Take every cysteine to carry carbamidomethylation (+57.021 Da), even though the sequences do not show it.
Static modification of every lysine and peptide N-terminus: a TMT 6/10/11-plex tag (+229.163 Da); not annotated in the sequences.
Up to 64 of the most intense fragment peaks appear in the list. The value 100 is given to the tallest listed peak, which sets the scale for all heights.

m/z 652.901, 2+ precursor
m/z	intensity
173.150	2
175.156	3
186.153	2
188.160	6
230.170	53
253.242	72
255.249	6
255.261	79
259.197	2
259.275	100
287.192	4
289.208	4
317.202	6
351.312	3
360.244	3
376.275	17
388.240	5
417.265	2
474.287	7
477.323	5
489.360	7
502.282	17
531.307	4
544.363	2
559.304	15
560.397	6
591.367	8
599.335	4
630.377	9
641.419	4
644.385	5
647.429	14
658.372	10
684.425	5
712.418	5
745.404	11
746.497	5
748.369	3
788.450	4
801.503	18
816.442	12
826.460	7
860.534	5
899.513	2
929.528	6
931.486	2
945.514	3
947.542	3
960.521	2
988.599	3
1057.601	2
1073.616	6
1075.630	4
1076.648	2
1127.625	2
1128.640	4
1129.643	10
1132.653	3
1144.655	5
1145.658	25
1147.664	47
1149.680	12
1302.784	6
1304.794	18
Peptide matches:
- SQNVSALK, secure
Modified residues: only the fixed ones
Monoisotopic mass: 1303.7865 Da
Share of listed intensity explained: 30%
Cleavages seen: 7 of 7
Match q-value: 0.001
Neutral mass: 1303.787 Da
Order taken from the database: none
Labelled peaks: tag ion (230.17); a1 (289.21); b1 (317.20); y1 (376.28); a2 (417.27); y2 (489.36); a3 (531.31); b3 (559.30); y3 (560.40); a4 (630.38); p-NH3^2 (644.39); y4 (647.43); b4 (658.37); b5 (745.40); y5 (746.50); a6 (788.45); b6 (816.44); y6 (860.53); b7 (929.53); y7 (988.60); p (1304.79)
Apparently also in the isolation window: GTNPLNTK/2 at m/z 651.89, with b2 (388.24); y2 (477.32); b3 (502.28); y3 (591.37); b4 (599.34); b5 (712.42); y5 (801.50); b6 (826.46)

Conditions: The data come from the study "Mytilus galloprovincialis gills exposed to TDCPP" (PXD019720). Species of origin: Mytilus galloprovincialis. Recorded for this sample: run type: fraction series; material: gills; mixed conditions: control, solvent control (acetone) and TDCPP 10 µg/L at 7 and 28 days; extract: high pH reversed-phase peptide fraction; fraction: fraction 6. Protease used: trypsin. Note that the instrument was LTQ Orbitrap Elite.